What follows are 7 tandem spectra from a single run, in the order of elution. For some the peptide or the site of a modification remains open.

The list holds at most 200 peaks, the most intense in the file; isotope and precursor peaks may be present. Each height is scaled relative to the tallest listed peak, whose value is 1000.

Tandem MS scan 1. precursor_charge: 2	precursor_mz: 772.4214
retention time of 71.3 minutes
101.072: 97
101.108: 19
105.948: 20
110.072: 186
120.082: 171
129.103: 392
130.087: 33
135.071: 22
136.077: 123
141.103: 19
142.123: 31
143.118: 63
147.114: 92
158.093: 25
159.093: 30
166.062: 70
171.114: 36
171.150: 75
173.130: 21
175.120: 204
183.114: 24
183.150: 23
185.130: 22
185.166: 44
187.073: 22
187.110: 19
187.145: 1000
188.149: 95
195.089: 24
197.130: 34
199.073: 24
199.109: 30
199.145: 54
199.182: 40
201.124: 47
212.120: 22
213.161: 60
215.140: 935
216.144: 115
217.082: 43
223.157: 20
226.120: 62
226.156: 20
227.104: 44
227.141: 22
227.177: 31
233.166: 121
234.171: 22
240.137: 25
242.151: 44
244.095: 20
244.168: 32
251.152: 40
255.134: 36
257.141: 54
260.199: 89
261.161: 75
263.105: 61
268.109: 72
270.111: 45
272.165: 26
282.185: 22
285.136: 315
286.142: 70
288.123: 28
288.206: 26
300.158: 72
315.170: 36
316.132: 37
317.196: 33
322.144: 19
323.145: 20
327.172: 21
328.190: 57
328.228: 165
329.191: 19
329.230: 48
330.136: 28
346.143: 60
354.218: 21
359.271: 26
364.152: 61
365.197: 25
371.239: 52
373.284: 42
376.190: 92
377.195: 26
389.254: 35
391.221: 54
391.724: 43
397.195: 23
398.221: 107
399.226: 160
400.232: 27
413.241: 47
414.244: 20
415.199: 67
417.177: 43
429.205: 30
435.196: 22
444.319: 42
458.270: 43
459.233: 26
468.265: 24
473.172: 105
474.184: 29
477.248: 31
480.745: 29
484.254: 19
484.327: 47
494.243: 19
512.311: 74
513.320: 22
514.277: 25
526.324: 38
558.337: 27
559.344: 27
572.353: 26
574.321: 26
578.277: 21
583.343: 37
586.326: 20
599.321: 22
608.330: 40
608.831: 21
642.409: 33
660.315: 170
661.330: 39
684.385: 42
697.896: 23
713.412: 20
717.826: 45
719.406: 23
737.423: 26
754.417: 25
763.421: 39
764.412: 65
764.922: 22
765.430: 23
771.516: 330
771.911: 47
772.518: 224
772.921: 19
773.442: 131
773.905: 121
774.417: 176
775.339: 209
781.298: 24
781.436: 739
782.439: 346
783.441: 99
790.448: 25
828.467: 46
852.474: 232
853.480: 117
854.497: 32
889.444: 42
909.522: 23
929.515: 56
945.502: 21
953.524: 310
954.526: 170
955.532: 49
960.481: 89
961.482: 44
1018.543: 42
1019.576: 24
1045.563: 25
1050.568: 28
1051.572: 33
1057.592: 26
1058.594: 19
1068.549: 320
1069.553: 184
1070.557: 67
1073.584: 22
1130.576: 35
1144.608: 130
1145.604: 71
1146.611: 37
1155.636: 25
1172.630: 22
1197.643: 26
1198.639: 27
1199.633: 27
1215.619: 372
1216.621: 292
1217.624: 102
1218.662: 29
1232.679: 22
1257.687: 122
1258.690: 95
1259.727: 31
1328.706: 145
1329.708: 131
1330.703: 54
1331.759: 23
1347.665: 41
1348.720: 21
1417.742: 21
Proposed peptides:
- TIIFDTAPTGHTLR via the M+1 peak	almost certain
Order taken from the database: T1-I2, T9-H11
Explained peaks: 110.072 (imm(H)) | 120.082 (imm(F)) | 158.093 (y1-17) | 171.114 (PT-28 internal) | 175.120 (y1) | 187.145 (a2) | 188.149 (a2+i) | 195.089 (GH internal) | 197.130 (b2-18) | 199.073 (DT-18 internal) | 199.109 (PT internal) | 199.182 (II-28 internal) | 215.140 (b2) | 216.144 (b2+i) | 217.082 (DT internal) | 227.177 (II internal) | 233.166 (IF-28 internal) | 234.171 (IF-28 internal+i) | 261.161 (IF internal) | 263.105 (FD internal) | 270.111 (DTA-18 internal) | 288.123 (DTA internal) | 288.206 (y2) | 328.228 (b3) | 329.230 (b3+i) | 346.143 (FDT-18 internal) | 364.152 (FDT internal) | 371.239 (y3-18) | 376.190 (IFD internal) | 377.195 (IFD internal+i) | 389.254 (y3) | 391.221 (y7(2+)) | 391.724 (y7(2+)+i) | 468.265 (y9-18(2+)) | 494.243 (PTGHT internal) | 684.385 (y6) | 763.421 (y7-18) | 764.412 (y7-17) | 781.436 (y7) | 782.439 (y7+i) | 783.441 (y7+2i) | 852.474 (y8) | 853.480 (y8+i) | 953.524 (y9) | 954.526 (y9+i) | 955.532 (y9+2i) | 1068.549 (y10) | 1069.553 (y10+i) | 1070.557 (y10+2i) | 1215.619 (y11) | 1216.621 (y11+i) | 1217.624 (y11+2i) | 1328.706 (y12) | 1329.708 (y12+i) | 1330.703 (y12+2i)

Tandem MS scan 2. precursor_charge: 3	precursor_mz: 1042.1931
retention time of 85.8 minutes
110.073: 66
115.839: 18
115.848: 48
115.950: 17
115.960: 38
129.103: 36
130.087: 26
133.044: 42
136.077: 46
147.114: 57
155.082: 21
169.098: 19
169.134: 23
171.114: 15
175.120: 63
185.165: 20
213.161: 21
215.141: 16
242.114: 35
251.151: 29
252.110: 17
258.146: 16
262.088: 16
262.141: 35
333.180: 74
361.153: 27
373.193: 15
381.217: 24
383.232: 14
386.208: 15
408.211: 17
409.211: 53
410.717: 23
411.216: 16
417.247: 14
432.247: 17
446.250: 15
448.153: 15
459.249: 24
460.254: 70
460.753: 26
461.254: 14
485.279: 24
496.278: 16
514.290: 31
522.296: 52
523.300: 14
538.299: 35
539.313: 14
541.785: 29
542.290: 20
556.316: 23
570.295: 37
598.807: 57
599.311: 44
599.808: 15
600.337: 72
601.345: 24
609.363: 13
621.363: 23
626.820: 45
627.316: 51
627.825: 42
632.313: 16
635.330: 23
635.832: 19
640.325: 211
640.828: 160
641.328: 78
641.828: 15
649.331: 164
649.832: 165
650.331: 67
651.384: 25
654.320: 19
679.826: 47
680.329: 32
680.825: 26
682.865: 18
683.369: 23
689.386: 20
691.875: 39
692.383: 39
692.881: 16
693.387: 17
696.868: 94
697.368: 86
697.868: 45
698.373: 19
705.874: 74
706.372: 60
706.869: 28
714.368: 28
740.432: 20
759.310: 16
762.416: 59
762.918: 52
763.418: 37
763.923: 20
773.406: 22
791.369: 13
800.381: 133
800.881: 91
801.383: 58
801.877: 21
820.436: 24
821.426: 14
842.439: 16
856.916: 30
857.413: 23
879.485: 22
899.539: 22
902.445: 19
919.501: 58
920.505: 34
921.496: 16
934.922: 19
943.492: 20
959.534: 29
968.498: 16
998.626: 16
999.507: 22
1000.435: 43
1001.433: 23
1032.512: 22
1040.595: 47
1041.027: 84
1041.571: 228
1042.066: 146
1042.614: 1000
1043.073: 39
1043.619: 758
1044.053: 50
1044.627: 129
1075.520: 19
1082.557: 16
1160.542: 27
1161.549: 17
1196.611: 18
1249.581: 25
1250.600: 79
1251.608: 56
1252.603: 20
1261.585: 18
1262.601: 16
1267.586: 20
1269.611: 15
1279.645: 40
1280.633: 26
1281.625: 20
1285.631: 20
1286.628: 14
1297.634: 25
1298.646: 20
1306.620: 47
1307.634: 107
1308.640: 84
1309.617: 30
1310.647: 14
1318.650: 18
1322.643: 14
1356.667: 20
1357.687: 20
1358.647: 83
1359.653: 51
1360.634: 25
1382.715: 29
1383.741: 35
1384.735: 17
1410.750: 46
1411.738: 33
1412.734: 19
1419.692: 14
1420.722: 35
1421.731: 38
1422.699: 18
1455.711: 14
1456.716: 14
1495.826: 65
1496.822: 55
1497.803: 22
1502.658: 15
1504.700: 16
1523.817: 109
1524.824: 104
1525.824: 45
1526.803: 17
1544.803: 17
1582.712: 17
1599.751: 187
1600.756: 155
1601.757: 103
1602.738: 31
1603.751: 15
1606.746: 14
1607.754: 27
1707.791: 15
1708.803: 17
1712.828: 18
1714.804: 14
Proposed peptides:
- HNRPAIMVYGGTILPGSPTC(cam)GTQNPAVADK via the M+2 peak	almost certain
Order taken from the database: H1-N2, P4-I6, P15-S17, C20-G21, Q23-N24
Explained peaks: 110.073 (imm(H)) | 129.103 (y1-18) | 130.087 (y1-17) | 133.044 (imm(C(cam))) | 136.077 (imm(Y)) | 147.114 (y1) | 155.082 (PG internal) | 169.098 (PA internal) | 171.114 (AV internal) | 215.141 (TI internal) | 242.114 (PGS internal) | 252.110 (b2) | 262.088 (TC(cam) internal) | 262.141 (y2) | 333.180 (y3) | 408.211 (b3) | 410.717 (b7(2+)) | 411.216 (b7(2+)+i) | 432.247 (y4) | 460.254 (b8(2+)) | 460.753 (b8(2+)+i) | 461.254 (b8(2+)+2i) | 485.279 (y5-18) | 541.785 (b9(2+)) | 542.290 (b9(2+)+i) | 570.295 (b10(2+)) | 598.807 (b11(2+)) | 599.311 (b11(2+)+i) | 599.808 (b11(2+)+2i) | 600.337 (y6) | 601.345 (y6+i) | 640.325 (b12-18(2+)) | 640.828 (b12-18(2+)+i) | 641.328 (b12-18(2+)+2i) | 641.828 (b12-18(2+)+3i) | 649.331 (b12(2+)) | 649.832 (b12(2+)+i) | 650.331 (b12(2+)+2i) | 679.826 (y13(2+)) | 680.329 (y13(2+)+i) | 680.825 (y13(2+)+2i) | 689.386 (b6) | 696.868 (b13-18(2+)) | 697.368 (b13-18(2+)+i) | 697.868 (b13-18(2+)+2i) | 698.373 (b13-18(2+)+3i) | 705.874 (b13(2+)) | 706.372 (b13(2+)+i) | 706.869 (b13(2+)+2i) | 762.416 (b14(2+)) | 762.918 (b14(2+)+i) | 763.418 (b14(2+)+2i) | 763.923 (b14(2+)+3i) | 791.369 (y16-18(2+)) | 800.381 (y16(2+)) | 800.881 (y16(2+)+i) | 801.383 (y16(2+)+2i) | 820.436 (b7) | 842.439 (y8) | 856.916 (y17(2+)) | 857.413 (y17(2+)+i) | 919.501 (b8) | 920.505 (b8+i) | 943.492 (y9) | 1082.557 (b9) | 1160.542 (y11) | 1161.549 (y11+i) | 1196.611 (b11) | 1261.585 (y12) | 1279.645 (b12-18) | 1310.647 (b25(2+)) | 1358.647 (y13) | 1359.653 (y13+i) | 1410.750 (b13) | 1422.699 (b28-17(2+)) | 1495.826 (a14) | 1496.822 (a14+i) | 1523.817 (b14) | 1524.824 (b14+i) | 1525.824 (b14+2i) | 1582.712 (y16-17) | 1599.751 (y16) | 1600.756 (y16+i) | 1601.757 (y16+2i) | 1712.828 (y17)

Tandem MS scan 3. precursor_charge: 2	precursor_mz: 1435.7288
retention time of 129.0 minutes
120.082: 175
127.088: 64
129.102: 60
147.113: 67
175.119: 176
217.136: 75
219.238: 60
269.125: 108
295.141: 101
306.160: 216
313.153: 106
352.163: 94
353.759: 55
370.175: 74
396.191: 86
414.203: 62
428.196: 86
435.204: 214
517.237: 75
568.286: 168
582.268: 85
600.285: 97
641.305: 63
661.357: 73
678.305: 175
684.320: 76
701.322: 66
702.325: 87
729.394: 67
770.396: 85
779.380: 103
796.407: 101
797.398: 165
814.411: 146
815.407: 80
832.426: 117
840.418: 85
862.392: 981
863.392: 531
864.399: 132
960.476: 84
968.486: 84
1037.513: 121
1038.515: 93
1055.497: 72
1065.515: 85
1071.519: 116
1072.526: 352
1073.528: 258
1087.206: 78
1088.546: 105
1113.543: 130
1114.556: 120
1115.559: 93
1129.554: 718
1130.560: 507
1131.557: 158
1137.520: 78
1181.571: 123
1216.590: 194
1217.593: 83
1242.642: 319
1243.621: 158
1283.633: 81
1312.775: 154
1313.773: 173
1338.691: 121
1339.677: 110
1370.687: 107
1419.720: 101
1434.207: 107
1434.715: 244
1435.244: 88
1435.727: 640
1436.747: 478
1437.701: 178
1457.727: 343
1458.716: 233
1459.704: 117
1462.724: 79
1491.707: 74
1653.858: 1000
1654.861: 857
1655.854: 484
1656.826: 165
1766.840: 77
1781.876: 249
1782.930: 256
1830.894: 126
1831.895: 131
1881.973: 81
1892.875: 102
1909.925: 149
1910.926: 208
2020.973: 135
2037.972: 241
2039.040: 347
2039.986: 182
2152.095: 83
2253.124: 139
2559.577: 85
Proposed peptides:
- TFGPNTTIQQQ(deam)PVSQLGPLPSGWEMR	about even
- TFGPNTTIQQQPVSQLGPLPSGWEMR via the M+1 peak	less likely
- TFGPNTTIQQ(deam)QPVSQLGPLPSGWEMR	less likely
Explained peaks, taking the likeliest candidate: 120.082 (imm(F)) | 175.119 (y1) | 269.125 (GPN internal) | 295.141 (PNT-18 internal) | 306.160 (y2) | 313.153 (PNT internal) | 370.175 (GPNT internal) | 414.203 (PNTT internal) | 428.196 (PSGW internal) | 435.204 (y3) | 517.237 (b5) | 600.285 (b6-18) | 678.305 (y5) | 701.322 (b7-18) | 702.325 (b7-17) | 770.396 (y14-17(2+)) | 814.411 (b8-18) | 832.426 (b8) | 862.392 (y7) | 863.392 (y7+i) | 864.399 (y7+2i) | 960.476 (b9) | 1055.497 (y9-17) | 1071.519 (b10-17) | 1072.526 (y9) | 1073.528 (y9+i) | 1088.546 (b10) | 1129.554 (y10) | 1130.560 (y10+i) | 1131.557 (y10+2i) | 1242.642 (y11) | 1370.687 (y12) | 1457.727 (y13) | 1653.858 (y15) | 1654.861 (y15+i) | 1655.854 (y15+2i) | 1781.876 (b17-17) | 1910.926 (y17) | 2020.973 (y18-18) | 2039.040 (y18) | 2152.095 (y19) | 2253.124 (y20)

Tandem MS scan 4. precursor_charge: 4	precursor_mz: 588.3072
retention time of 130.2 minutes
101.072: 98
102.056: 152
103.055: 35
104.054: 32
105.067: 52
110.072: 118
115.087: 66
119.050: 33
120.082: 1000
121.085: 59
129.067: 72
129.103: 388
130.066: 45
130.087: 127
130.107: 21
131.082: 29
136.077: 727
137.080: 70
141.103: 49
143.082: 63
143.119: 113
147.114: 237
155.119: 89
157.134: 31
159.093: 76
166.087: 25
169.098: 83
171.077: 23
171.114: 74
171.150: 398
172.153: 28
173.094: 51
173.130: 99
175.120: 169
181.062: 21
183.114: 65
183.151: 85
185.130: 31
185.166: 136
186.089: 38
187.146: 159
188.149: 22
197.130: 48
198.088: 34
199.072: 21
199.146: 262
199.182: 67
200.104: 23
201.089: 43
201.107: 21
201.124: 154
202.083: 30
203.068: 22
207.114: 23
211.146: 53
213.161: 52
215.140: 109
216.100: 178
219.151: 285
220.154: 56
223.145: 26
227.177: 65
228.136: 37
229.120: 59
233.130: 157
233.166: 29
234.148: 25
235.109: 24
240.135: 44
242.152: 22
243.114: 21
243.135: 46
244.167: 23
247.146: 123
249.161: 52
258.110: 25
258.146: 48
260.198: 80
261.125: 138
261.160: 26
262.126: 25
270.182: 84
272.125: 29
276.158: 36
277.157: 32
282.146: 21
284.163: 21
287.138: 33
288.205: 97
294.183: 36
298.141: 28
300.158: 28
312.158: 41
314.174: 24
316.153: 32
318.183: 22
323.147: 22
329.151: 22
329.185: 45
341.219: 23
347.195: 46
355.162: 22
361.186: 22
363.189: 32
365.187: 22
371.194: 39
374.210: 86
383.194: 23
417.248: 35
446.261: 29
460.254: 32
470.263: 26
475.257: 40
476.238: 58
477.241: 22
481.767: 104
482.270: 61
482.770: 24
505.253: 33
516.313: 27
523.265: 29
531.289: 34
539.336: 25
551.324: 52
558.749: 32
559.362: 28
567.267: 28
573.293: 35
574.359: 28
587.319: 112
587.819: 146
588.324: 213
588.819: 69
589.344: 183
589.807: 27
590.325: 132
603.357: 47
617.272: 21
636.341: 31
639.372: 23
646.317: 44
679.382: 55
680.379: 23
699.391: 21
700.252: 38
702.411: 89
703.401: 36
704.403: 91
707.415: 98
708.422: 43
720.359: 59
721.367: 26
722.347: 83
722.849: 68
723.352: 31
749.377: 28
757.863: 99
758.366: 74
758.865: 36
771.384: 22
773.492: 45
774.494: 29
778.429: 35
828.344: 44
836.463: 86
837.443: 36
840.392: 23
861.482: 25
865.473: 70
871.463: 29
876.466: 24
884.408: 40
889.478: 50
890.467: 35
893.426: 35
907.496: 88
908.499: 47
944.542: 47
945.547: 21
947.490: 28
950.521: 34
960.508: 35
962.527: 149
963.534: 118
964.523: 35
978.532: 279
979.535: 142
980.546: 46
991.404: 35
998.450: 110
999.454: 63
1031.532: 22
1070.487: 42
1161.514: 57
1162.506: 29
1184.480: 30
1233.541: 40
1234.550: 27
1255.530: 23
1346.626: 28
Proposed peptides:
- AVKPEEDDNYLIPYILEAEK via the M+1 peak	almost certain
Order taken from the database: A1-V2, K3-D8
Explained peaks: 102.056 (imm(E)) | 129.103 (y1-18) | 130.087 (y1-17) | 130.107 (y1-18+i) | 136.077 (imm(Y)) | 137.080 (imm(Y)+i) | 141.103 (b3-18(2+)) | 143.119 (a2) | 147.114 (y1) | 171.114 (b2) | 258.146 (y2-18) | 276.158 (y2) | 314.174 (LEA internal) | 329.185 (y3-18) | 347.195 (y3) | 374.210 (IPY internal) | 476.238 (y4) | 477.241 (y4+i) | 481.767 (y8(2+)) | 482.270 (y8(2+)+i) | 482.770 (y8(2+)+2i) | 636.341 (b6-18) | 700.252 (PEEDDN internal) | 702.411 (y6) | 865.473 (y7) | 884.408 (b8) | 962.527 (y8) | 963.534 (y8+i) | 998.450 (b9) | 999.454 (b9+i) | 1161.514 (b10)

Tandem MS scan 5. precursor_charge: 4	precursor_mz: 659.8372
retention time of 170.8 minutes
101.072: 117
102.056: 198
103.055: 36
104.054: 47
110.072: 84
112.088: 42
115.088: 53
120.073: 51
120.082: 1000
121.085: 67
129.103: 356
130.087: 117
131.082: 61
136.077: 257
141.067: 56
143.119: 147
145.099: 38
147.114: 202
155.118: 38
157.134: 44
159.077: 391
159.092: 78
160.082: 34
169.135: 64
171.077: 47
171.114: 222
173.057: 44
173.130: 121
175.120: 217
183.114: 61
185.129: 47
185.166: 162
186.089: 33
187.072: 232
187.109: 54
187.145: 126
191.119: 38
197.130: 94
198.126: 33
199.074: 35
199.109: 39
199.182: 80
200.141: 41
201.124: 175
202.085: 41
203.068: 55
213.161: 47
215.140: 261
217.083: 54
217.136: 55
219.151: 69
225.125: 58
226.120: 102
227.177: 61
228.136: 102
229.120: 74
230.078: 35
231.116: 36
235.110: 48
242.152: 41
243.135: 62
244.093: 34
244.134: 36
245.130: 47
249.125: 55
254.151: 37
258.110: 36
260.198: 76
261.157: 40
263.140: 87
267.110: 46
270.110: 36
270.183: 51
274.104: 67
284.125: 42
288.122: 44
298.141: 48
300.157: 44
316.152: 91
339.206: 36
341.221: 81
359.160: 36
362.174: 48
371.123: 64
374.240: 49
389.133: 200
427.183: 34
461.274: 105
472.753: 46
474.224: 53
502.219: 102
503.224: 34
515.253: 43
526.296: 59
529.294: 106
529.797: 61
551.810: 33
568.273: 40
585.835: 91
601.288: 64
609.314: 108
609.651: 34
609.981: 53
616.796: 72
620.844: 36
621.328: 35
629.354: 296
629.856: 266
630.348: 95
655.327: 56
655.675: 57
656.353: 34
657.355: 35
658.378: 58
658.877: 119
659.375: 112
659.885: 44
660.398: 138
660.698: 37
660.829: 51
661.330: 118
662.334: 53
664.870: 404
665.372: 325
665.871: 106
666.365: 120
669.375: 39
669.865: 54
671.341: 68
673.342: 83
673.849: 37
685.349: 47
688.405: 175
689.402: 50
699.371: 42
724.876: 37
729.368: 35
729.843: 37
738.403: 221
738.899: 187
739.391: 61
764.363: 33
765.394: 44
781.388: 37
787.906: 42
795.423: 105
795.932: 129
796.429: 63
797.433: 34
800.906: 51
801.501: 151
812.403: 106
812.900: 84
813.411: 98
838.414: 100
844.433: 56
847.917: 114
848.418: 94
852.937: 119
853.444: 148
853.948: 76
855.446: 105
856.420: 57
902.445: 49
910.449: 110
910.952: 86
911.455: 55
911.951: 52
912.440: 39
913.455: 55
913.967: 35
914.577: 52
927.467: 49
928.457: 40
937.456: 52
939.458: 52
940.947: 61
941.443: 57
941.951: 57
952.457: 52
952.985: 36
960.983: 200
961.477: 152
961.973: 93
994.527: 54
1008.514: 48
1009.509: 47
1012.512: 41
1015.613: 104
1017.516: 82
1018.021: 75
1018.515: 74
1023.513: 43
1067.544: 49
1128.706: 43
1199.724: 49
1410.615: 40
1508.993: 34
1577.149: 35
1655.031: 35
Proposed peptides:
- DASDIVLTDDNFASILNAIEEGRR via the M+2 peak	almost certain
Order taken from the database: D1-A2, N17-E21, G22-R23
Explained peaks: 102.056 (imm(E)) | 112.088 (imm(R-17)) | 120.082 (imm(F)) | 121.085 (imm(F)+i) | 130.087 (y3(3+)) | 159.077 (a2) | 160.082 (a2+i) | 175.120 (y1) | 187.072 (b2) | 274.104 (b3) | 298.141 (SDI-18 internal) | 316.152 (SDI internal) | 341.221 (ILN internal) | 371.123 (b4-18) | 389.133 (b4) | 472.753 (y8(2+)) | 474.224 (a5) | 502.219 (b5) | 503.224 (b5+i) | 529.294 (y9(2+)) | 529.797 (y9(2+)+i) | 585.835 (y10(2+)) | 601.288 (b6) | 620.844 (y11-17(2+)) | 629.354 (y11(2+)) | 629.856 (y11(2+)+i) | 656.353 (y12-17(2+)) | 664.870 (y12(2+)) | 665.372 (y12(2+)+i) | 665.871 (y12(2+)+2i) | 738.403 (y13(2+)) | 738.899 (y13(2+)+i) | 795.423 (y14(2+)) | 844.433 (y15-17(2+)) | 852.937 (y15(2+)) | 853.444 (y15(2+)+i) | 853.948 (y15(2+)+2i) | 910.449 (y16(2+)) | 910.952 (y16(2+)+i) | 911.455 (y16(2+)+2i) | 911.951 (y16(2+)+3i) | 912.440 (b9-18) | 927.467 (y8-17) | 952.457 (y17-17(2+)) | 960.983 (y17(2+)) | 961.477 (y17(2+)+i) | 961.973 (y17(2+)+2i) | 1008.514 (y18-18(2+)) | 1017.516 (y18(2+)) | 1018.021 (y18(2+)+i) | 1018.515 (y18(2+)+2i)

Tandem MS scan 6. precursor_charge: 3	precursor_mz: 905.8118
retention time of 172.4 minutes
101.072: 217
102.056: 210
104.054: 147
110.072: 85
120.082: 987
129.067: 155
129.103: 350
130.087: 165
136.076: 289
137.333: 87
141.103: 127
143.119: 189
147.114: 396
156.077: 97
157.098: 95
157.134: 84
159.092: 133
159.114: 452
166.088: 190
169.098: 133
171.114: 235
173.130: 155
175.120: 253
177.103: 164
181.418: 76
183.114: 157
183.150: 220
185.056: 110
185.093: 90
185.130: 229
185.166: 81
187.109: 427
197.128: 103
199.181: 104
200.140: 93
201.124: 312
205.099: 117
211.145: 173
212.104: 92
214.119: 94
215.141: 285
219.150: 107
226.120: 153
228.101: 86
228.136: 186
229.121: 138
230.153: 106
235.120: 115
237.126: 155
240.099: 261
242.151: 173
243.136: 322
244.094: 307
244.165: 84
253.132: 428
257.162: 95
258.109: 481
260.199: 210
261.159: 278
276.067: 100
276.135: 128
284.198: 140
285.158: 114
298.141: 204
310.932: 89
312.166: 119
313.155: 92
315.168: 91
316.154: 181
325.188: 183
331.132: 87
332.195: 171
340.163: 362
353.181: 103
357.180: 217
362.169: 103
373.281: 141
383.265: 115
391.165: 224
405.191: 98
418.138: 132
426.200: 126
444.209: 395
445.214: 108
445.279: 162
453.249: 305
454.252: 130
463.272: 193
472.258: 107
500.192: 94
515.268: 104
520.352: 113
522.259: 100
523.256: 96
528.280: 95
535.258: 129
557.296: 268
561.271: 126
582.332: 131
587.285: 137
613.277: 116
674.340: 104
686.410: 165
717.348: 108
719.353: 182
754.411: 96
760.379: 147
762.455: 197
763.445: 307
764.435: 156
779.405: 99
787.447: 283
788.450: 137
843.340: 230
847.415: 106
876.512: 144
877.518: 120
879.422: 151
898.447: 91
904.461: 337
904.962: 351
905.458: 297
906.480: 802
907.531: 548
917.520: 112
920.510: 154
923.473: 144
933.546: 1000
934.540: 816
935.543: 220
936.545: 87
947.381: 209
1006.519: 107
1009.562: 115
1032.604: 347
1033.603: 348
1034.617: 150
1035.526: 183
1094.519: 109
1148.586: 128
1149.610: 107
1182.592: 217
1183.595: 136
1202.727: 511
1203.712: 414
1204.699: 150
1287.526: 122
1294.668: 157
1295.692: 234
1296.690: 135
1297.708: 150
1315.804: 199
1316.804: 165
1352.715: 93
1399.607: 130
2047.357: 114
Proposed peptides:
- SVEQIDDC(cam)PAGNIIGLVGIDQFLLK via the M+1 peak	more likely than not
- SVEQIDDC(cam)PAGN(deam)IIGLVGIDQFLLK	less likely
Explained peaks, taking the likeliest candidate: 101.072 (imm(Q)) | 102.056 (imm(E)) | 120.082 (imm(F)) | 129.103 (y1-18) | 130.087 (y1-17) | 147.114 (y1) | 159.114 (a2) | 169.098 (b2-18) | 187.109 (b2) | 226.120 (PAG internal) | 260.199 (y2) | 284.198 (IIG internal) | 285.158 (GNI internal) | 298.141 (b3-18) | 316.154 (b3) | 340.163 (PAGN internal) | 357.180 (VEQ internal) | 373.281 (y3) | 383.265 (IGLV internal) | 391.165 (DQF internal) | 426.200 (b4-18) | 444.209 (b4) | 445.214 (b4+i) | 453.249 (PAGNI internal) | 454.252 (PAGNI internal+i) | 520.352 (y4) | 557.296 (b5) | 763.445 (y6) | 876.512 (y7) | 877.518 (y7+i) | 933.546 (y8) | 947.381 (b8) | 1032.604 (y9) | 1033.603 (y9+i) | 1202.727 (y11) | 1315.804 (y12) | 1316.804 (y12+i) | 1399.607 (b13)

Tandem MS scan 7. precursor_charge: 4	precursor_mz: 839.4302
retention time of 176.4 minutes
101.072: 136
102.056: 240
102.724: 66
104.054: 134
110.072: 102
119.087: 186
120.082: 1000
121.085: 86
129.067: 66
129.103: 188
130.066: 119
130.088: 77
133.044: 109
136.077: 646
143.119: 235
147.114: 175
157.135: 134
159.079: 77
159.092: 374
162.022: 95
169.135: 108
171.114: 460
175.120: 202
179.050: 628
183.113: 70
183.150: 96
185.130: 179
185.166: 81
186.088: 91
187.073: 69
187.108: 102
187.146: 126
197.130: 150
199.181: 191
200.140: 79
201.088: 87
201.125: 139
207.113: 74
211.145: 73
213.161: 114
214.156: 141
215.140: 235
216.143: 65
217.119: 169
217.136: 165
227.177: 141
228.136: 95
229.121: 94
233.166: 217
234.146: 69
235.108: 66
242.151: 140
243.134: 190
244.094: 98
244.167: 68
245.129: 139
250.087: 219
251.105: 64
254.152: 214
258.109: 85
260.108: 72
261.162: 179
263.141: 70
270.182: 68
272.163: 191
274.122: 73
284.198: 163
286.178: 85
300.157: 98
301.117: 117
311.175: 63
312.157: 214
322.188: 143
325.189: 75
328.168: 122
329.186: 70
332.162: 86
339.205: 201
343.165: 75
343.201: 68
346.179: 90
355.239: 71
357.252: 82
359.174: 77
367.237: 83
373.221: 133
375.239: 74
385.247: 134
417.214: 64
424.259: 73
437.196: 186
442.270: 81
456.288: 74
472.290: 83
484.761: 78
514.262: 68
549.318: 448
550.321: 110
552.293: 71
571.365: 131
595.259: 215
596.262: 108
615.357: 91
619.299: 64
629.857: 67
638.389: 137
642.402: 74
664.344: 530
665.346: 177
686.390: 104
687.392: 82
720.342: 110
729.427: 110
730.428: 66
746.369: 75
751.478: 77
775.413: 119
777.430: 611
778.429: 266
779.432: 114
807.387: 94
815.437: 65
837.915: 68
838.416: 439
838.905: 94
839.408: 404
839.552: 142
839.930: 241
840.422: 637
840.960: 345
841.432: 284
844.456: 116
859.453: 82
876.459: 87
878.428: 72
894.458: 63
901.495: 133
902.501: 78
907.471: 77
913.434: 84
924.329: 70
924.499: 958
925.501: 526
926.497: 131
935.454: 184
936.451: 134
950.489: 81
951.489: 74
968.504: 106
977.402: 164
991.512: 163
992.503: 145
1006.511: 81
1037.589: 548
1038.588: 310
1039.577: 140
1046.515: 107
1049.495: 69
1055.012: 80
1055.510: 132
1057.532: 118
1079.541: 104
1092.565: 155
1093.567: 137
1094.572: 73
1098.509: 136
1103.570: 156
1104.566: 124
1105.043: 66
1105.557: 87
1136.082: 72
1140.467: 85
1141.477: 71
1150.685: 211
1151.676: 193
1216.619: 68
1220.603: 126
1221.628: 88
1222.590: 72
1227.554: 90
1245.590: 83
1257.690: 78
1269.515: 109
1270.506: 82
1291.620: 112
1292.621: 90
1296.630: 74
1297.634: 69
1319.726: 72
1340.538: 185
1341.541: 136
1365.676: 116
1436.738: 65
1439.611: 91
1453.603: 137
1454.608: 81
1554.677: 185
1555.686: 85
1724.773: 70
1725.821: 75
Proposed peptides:
- VLGVHIIGPN(deam)AGEMIAEAGLALEYGASTEDISR	about even
- VLGVHIIGPNAGEMIAEAGLALEYGASTEDISR via the M+1 peak	less likely
Explained peaks, taking the likeliest candidate: 102.056 (imm(E)) | 104.054 (imm(M)) | 110.072 (imm(H)) | 136.077 (imm(Y)) | 175.120 (y1) | 185.166 (a2) | 213.161 (b2) | 270.182 (b3) | 375.239 (y3) | 807.387 (y7) | 878.428 (y8) | 907.471 (b19-17(2+)) | 935.454 (y9) | 936.451 (y9+i) | 1098.509 (y10) | 1227.554 (y11)

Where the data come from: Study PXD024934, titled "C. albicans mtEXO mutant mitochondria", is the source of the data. Sampled organism(s): Candida albicans. The study examines how loss of the main mitochondrial RNA-degrading complex (mtEXO) changes the mitochondrial proteome of Candida albicans. Proteins from mitochondria isolated from mutant and control strains were compared by LC-MS/MS. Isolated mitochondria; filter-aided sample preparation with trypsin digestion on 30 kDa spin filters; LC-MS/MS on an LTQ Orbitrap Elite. The sample: material: isolated mitochondria; extract: FASP trypsin digest. Proteolysis: trypsin. The instrument was LTQ Orbitrap Elite, and the fragmentation method was HCD.